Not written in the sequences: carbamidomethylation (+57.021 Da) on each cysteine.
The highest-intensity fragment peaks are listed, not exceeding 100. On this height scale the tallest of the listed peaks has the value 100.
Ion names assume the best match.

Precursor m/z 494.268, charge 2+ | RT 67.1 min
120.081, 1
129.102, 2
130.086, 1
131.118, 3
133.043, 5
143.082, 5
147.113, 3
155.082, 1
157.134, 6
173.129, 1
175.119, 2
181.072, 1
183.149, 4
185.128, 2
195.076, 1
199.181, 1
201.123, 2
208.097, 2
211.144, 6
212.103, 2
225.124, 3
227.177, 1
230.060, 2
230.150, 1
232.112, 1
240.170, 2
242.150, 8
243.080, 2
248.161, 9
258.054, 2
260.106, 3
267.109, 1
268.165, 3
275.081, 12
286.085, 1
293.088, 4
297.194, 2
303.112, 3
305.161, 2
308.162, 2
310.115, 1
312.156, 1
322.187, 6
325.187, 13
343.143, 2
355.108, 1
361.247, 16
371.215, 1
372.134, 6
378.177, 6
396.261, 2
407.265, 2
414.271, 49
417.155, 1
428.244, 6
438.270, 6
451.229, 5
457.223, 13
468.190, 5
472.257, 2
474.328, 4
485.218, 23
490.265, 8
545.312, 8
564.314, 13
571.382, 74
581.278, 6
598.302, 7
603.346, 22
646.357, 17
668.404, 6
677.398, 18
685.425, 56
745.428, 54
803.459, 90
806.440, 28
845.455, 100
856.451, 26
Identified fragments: 147.113 [y1 +K], 248.161 [y2 +T], 361.247 [y3 +I], 474.328 [y4 +I], 571.382 [y5 +P], 685.425 [y6 +N], 845.455 [y7 +C], 143.082 [b1 +[Carbamyl]-V], 303.112 [b2 +C], 417.155 [b3 +N], 129.102 [y1-H2O], 130.086 [y1-NH3], 230.150 [y2-H2O], 668.404 [y6-NH3], 325.187 [NPI internal], 372.134 [CNP internal], 438.270 [NPII internal], 485.218 [CNPI internal], 133.043 [immonium C(cam)]
Peptide call: [Carbamyl]-VCNPIITK
Probability: 0.85
Modifications: carbamylation on the N-terminus | Calculated monoisotopic mass: 986.5219 Da | Intensity explained: 41% | Backbone bonds with an ion: 7 of 7 | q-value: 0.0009 | Species: Homo sapiens | Neutral mass: 986.521 Da

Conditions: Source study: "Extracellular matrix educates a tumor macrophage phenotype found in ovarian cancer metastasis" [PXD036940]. The specimen is from Homo sapiens. Experimental condition: clinical group: ovarian cancer metastasis; extract: ECM enrichment, urea solubilization, trypsin digest. The peptides result from digestion with trypsin. Source instrument: Q Exactive.